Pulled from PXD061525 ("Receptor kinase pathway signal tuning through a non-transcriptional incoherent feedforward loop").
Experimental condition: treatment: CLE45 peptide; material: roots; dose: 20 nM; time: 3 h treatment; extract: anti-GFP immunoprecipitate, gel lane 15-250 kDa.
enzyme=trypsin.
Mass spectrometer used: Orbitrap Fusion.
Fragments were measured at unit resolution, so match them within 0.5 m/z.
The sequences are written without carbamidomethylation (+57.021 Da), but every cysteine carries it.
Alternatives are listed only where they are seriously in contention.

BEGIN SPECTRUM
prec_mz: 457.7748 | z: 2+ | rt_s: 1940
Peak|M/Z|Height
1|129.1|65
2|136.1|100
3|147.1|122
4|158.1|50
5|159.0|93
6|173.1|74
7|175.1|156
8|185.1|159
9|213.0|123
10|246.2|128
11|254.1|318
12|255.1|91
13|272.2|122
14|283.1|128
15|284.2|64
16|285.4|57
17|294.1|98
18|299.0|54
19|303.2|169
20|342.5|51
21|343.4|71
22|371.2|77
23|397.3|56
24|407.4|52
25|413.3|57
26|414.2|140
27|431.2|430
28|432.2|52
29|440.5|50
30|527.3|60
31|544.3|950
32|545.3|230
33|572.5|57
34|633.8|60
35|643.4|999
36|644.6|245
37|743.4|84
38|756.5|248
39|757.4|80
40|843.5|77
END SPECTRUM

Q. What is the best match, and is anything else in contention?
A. ASIVIQGAR [near certain]

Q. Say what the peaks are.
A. y1-NH3 = 158.1, b2 = 159.0, y1 = 175.1, y2 = 246.2, b3-H2O = 254.1, b3 = 272.2, y3 = 303.2, b4 = 371.2, y4-NH3 = 414.2, y4 = 431.2, y4 iso1 = 432.2, y5-NH3 = 527.3, y5 = 544.3, y5 iso1 = 545.3, y6 = 643.4, y6 iso1 = 644.6, y7 = 756.5, y7 iso1 = 757.4, y8 = 843.5